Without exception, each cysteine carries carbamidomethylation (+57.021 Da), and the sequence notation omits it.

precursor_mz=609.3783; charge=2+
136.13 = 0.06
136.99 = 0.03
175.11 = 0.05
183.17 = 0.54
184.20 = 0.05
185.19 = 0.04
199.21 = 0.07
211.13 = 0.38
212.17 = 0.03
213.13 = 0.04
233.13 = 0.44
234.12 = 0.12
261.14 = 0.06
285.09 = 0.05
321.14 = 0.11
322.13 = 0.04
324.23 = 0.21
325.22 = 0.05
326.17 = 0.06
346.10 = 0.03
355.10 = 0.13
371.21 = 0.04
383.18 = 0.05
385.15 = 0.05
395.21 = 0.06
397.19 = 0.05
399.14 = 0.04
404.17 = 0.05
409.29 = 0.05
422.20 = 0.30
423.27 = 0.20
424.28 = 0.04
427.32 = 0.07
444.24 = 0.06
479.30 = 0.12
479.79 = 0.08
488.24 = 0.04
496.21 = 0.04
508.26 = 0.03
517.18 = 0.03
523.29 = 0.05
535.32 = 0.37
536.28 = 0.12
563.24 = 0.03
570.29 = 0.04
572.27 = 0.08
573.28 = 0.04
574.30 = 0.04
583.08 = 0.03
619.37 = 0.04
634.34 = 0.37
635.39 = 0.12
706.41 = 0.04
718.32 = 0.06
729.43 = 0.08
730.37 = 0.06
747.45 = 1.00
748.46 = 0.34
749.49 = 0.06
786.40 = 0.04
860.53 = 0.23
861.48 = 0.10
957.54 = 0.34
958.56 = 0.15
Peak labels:
234.12 y2 +SK
321.14 y3 +S
422.20 y4 +T
535.32 y5 +L
634.34 y6 +V
747.45 y7 +I
860.53 y8 +I
957.54 y9 +P
479.30 y9++
261.14 b2 +FI
404.17 y4-H2O
517.18 y5-H2O
729.43 y7-H2O
233.13 a2
536.28 y5 isotope
635.39 y6 isotope
748.46 y7 isotope
861.48 y8 isotope
958.56 y9 isotope
Candidate: FIPIIVLTSSK (confident)
Mods: none
Formula: C59H100N12O15
Mass error: -0.9 ppm
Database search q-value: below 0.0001
Precursor neutral mass: 1216.742 Da
Order taken from the database: F1-I2, S10-K11

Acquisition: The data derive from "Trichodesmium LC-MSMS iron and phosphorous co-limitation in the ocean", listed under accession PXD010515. The biological source of the sample is Trichodesmium erythraeum IMS101. Protease for the digest: trypsin. Acquired on Orbitrap Fusion. Fragment masses are of low resolution, good to about 0.5 m/z.